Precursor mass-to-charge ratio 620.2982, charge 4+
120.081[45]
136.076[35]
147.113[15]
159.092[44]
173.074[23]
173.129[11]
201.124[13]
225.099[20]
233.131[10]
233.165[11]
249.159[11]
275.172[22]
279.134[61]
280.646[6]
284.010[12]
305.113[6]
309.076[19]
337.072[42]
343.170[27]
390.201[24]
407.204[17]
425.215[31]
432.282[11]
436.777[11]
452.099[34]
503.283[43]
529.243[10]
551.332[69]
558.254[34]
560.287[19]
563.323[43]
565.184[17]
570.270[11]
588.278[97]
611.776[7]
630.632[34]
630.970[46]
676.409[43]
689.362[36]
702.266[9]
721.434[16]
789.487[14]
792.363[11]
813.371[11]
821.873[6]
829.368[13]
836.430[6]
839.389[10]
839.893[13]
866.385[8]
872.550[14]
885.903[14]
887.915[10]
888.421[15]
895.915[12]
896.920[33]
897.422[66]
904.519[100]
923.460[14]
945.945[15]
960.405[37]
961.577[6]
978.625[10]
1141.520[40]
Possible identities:
1. SHSLYPPC[+57.0215]YVHDVSFWIDQK - 99%
Calculated mass: 2477.1474 Da | Mass error: +6.6 ppm | Cleavages seen: 11 of 19 | Protein match: Ferredoxin-fold anticodon-binding domain-containing protein 1 (FDXACB1, Q9BRP7) | Protein positions: 528-547 | Neutral mass: 2477.164 Da
Identified fragments:
ion	m/z
F immonium	120.081
Y immonium	136.076
y1	147.113
W immonium	159.092
internal SL-28	173.129
internal SL	201.124
b2	225.099
y2	275.172
b6^2	343.170
y3	390.201
b4-18	407.204
b4	425.215
y4	503.283
a5	560.287
b5-18	570.270
b5	588.278
y15^3	630.970
y5	689.362
b14^2	821.873
y6	836.430
y13-18^2	839.893
y14-18^2	888.421
y14^2	897.422
y7	923.460
y15^2	945.945

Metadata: The sample was taken from Homo sapiens. Proteins were subjected to digestion with trypsin. These are HCD spectra.